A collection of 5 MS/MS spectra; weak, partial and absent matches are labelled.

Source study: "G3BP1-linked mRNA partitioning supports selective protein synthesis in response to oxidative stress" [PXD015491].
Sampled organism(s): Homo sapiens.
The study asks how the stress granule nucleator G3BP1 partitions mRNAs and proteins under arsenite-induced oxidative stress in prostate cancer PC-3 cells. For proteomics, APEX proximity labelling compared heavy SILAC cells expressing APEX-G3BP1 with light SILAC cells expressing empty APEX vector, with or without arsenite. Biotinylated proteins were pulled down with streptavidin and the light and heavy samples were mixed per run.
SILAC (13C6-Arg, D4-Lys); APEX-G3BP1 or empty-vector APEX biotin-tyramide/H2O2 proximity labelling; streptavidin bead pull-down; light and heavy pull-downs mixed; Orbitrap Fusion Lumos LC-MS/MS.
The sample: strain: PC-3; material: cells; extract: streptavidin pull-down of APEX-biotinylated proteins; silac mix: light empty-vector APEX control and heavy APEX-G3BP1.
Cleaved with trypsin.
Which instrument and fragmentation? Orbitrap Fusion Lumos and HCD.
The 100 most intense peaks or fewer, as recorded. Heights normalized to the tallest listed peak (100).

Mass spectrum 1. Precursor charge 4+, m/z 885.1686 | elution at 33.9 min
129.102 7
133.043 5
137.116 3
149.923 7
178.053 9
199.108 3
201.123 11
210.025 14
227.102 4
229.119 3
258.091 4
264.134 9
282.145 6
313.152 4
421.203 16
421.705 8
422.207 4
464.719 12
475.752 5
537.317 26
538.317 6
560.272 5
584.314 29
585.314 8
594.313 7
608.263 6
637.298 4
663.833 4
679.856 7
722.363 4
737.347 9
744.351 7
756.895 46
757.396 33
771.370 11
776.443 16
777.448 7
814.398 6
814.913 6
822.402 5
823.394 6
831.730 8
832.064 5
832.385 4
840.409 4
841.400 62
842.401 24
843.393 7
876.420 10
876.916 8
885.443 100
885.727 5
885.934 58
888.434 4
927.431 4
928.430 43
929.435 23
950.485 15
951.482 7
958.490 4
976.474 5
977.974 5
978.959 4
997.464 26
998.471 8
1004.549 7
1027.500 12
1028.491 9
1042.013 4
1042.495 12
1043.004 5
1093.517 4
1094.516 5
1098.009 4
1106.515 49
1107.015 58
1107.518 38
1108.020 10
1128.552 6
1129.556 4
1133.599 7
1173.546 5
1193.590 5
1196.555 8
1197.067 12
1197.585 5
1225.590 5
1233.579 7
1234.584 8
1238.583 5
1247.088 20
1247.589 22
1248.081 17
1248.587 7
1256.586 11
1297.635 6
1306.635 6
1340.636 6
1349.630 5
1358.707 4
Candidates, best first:
  YR[Label:13C(6)15N(4)]PENTPEPVSTSVSHYGAEPTTVSPC[Carbamidomethyl]PSSSAK[Label:13C(6)15N(2)] 0.90
Chemical formula: C138[13C]12H231N35[15N]6O55S
Monoisotopic mass: 3536.6485 Da
Bonds covered: 12 of 32
Species: Homo sapiens
Observed mass: 3536.645 Da
Labelled peaks: 133.043 = imm C(cam) | 137.116 = y1-H2O | 199.108 = int TP | 201.123 = int TV | 227.102 = int PE | 258.091 = int PC[Carbamidomethyl] | 313.152 = b2-NH3 | 421.203 = y8^2 | 421.705 = y8^2 13C | 422.207 = y8^2 13C2 | 464.719 = y9^2 | 584.314 = y6 | 585.314 = y6 13C | 663.833 = y13^2 | 744.351 = y7 | 771.370 = b6 | 823.394 = y8-H2O | 841.400 = y8 | 842.401 = y8 13C | 928.430 = y9 | 929.435 = y9 13C | 977.974 = b17^2 | 997.464 = b8 | 998.471 = b8 13C | 1027.500 = y10 | 1094.516 = b9 | 1098.009 = b20-NH3^2 | 1106.515 = b20^2 | 1107.015 = b20^2 13C | 1107.518 = b20^2 13C2 | 1108.020 = b20^2 13C3 | 1128.552 = y11 | 1129.556 = y11 13C | 1193.590 = b10 | 1196.555 = b22-H2O^2 | 1197.067 = b22-H2O^2 13C | 1247.088 = b23-H2O^2 | 1247.589 = b23-H2O^2 13C | 1248.081 = b23-H2O^2 13C2 | 1248.587 = b23-H2O^2 13C3 | 1340.636 = b25-NH3^2

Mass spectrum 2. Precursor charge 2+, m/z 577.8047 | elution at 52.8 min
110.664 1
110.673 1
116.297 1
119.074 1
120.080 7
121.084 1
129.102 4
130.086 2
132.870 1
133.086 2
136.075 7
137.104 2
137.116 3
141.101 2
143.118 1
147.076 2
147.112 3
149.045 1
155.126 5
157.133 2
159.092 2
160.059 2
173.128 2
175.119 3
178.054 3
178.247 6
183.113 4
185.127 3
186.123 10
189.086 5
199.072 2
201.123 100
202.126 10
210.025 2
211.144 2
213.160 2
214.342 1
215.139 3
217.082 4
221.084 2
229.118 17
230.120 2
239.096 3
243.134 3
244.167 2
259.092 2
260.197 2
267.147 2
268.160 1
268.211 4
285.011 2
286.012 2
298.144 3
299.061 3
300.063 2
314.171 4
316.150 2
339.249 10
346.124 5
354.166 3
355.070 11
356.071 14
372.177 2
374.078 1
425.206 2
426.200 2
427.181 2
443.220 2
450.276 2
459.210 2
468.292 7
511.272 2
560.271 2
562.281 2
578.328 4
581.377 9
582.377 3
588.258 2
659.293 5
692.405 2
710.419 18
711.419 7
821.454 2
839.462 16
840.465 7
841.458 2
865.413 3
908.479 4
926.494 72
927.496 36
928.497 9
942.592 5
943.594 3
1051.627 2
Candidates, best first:
  DLSEELEALK[Label:13C(6)15N(2)] 0.99
Chemical formula: C43[13C]6H83N9[15N]2O20
Monoisotopic mass: 1153.5958 Da
Bonds covered: 8 of 9
Species: Homo sapiens
Observed mass: 1153.595 Da
Labelled peaks: 137.116 = y1-H2O | 155.126 = y1 | 157.133 = int AL-CO | 185.127 = int AL | 189.086 = int SE-CO | 199.072 = int SE-H2O | 201.123 = a2 | 202.126 = a2 13C | 215.139 = int EL-CO | 217.082 = int SE | 229.118 = b2 | 230.120 = b2 13C | 243.134 = int EL | 259.092 = int EE | 268.211 = y2 | 298.144 = b3-H2O | 314.171 = int LEA | 316.150 = b3 | 339.249 = y3 | 346.124 = int SEE | 354.166 = int EEL-H2O | 372.177 = int EEL | 427.181 = b4-H2O | 459.210 = int LSEE | 468.292 = y4 | 581.377 = y5 | 582.377 = y5 13C | 692.405 = y6-H2O | 710.419 = y6 | 711.419 = y6 13C | 821.454 = y7-H2O | 839.462 = y7 | 840.465 = y7 13C | 908.479 = y8-H2O | 926.494 = y8 | 927.496 = y8 13C | 928.497 = y8 13C2

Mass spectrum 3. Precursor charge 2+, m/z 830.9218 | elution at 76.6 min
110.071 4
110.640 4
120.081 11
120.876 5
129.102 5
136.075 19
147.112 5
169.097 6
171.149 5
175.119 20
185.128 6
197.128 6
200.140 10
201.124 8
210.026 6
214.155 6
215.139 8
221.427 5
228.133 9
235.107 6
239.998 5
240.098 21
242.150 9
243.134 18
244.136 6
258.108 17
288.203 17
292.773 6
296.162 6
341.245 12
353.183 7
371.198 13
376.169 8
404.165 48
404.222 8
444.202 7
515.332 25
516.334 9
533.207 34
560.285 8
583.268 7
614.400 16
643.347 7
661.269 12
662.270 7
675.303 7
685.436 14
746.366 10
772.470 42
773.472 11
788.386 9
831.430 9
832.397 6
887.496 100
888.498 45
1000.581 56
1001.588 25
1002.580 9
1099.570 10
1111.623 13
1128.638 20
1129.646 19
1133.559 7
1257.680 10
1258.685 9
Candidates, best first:
  C[Pyro-carbamidomethyl]FLEQIDSAVNIIR 0.70
  other 0.30
Observed mass: 1659.829 Da
Labelled peaks: 120.081 = imm F | 175.119 = y1 | 200.140 = int NI-CO | 214.155 = int QI-CO | 215.139 = int LE-CO | 228.133 = int NI | 240.098 = int EQ-H2O | 242.150 = int QI | 243.134 = int LE | 244.136 = int LE 13C | 258.108 = int EQ | 288.203 = y2 | 376.169 = a3 | 404.165 = b3 | 515.332 = y4 | 516.334 = y4 13C | 533.207 = b4 | 614.400 = y5 | 661.269 = b5 | 662.270 = b5 13C | 685.436 = y6 | 772.470 = y7 | 773.472 = y7 13C | 887.496 = y8 | 888.498 = y8 13C | 1000.581 = y9 | 1001.588 = y9 13C | 1111.623 = y10-NH3 | 1128.638 = y10 | 1129.646 = y10 13C | 1257.680 = y11 | 1258.685 = y11 13C

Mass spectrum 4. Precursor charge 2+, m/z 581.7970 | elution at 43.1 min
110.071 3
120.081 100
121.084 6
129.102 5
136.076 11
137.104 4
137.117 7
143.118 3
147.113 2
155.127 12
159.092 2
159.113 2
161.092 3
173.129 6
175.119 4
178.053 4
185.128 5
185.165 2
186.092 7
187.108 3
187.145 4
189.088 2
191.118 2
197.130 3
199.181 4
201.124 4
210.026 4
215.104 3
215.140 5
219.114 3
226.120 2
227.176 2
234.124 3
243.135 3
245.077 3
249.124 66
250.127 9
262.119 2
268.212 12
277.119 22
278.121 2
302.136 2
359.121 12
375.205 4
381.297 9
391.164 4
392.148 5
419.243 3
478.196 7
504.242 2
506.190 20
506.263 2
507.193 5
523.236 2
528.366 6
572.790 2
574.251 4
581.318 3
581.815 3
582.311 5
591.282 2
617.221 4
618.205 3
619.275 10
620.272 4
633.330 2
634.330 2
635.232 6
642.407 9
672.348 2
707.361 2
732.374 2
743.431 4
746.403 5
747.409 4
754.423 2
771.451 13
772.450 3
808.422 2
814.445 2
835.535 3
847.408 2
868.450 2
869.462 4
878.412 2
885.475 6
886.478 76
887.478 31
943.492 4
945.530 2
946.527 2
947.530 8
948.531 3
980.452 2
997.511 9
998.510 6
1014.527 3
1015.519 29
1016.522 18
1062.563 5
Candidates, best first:
  FEDENFILK[Label:13C(6)15N(2)] 0.99
Chemical formula: C48[13C]6H79N9[15N]2O17
Monoisotopic mass: 1161.5797 Da
Bonds covered: 8 of 8
Species: Homo sapiens
Observed mass: 1161.579 Da
Labelled peaks: 120.081 = imm F | 121.084 = imm F 13C | 137.117 = y1-H2O | 155.127 = y1 | 199.181 = int IL-CO | 227.176 = int IL | 234.124 = int NF-CO | 245.077 = int ED | 249.124 = a2 | 250.127 = a2 13C | 262.119 = int NF | 268.212 = y2 | 277.119 = b2 | 278.121 = b2 13C | 359.121 = int DEN | 375.205 = int NFI | 381.297 = y3 | 391.164 = int ENF | 392.148 = b3 | 506.190 = int DENF | 507.193 = int DENF 13C | 528.366 = y4 | 572.790 = parent-H2O^2 | 617.221 = b5-H2O | 618.205 = b5-NH3 | 635.232 = b5 | 642.407 = y5 | 754.423 = y6-NH3 | 771.451 = y6 | 772.450 = y6 13C | 886.478 = y7 | 887.478 = y7 13C | 997.511 = y8-H2O | 998.510 = y8-H2O 13C | 1015.519 = y8 | 1016.522 = y8 13C

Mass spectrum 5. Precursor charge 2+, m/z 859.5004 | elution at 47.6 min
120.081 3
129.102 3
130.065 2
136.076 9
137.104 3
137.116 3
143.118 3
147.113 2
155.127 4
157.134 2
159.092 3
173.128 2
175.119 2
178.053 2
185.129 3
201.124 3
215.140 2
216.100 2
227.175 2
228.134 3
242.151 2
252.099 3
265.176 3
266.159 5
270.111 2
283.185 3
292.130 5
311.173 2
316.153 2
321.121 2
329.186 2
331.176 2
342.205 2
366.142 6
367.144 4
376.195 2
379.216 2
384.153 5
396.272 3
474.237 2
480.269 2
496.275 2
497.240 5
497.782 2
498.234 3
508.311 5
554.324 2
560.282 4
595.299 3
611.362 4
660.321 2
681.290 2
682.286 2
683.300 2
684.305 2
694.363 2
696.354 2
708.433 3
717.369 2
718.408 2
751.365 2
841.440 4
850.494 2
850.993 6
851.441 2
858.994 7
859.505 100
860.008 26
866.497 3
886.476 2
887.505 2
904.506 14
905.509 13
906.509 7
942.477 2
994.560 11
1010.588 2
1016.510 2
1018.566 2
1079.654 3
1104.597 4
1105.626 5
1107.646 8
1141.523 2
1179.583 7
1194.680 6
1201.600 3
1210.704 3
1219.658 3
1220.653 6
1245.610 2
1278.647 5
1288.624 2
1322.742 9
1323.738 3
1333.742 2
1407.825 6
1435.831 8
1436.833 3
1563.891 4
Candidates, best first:
  IR[Label:13C(6)15N(4)]IDSLSAQLSQLQK[Label:13C(6)15N(2)] 0.99
Chemical formula: C61[13C]12H130N16[15N]6O24
Monoisotopic mass: 1716.9853 Da
Bonds covered: 9 of 14
Species: Homo sapiens
Observed mass: 1716.986 Da
Labelled peaks: 137.116 = y1-H2O | 155.127 = y1 | 265.176 = y2-H2O | 266.159 = y2-NH3 | 283.185 = y2 | 311.173 = int QLS-H2O | 316.153 = int IDS | 329.186 = int QLS | 396.272 = y3 | 497.782 = b9^2 | 508.311 = b4 | 554.324 = b10^2 | 611.362 = y5 | 708.433 = b6 | 718.408 = b13^2 | 850.494 = parent-H2O^2 | 850.993 = parent-NH3^2 | 859.505 = parent^2 | 860.008 = parent^2 13C | 866.497 = b8 | 994.560 = b9 | 1010.588 = y9 | 1079.654 = a10 | 1105.626 = y10-H2O | 1107.646 = b10 | 1194.680 = b11 | 1210.704 = y11 | 1322.742 = b12 | 1323.738 = b12 13C | 1407.825 = a13 | 1435.831 = b13 | 1436.833 = b13 13C | 1563.891 = b14